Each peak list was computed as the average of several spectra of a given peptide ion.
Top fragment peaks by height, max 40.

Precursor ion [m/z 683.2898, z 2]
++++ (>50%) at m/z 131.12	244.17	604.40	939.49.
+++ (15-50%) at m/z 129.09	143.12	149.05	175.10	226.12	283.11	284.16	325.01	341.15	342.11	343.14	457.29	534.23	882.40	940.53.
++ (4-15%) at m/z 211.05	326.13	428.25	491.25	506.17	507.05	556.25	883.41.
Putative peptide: S(ph)ASTGDYFVNPK
Confidence: 70%
Lower-ranked matches: SAS(ph)TGDYFVNPK (25%)
What each peak is, taking the likeliest candidate:
  244.17 y2
  457.29 y4
  604.40 y5
  882.40 y7
  939.49 y8
  326.13 b3
  129.09 y1-H2O
  226.12 y2-H2O
  341.15 y3-NH3
  211.05 a2
  883.41 y7 13C
  940.53 y8 13C

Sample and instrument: This one is from Zea mays. Peptides were fragmented with HCD. Fragment tolerance: 0.5 m/z.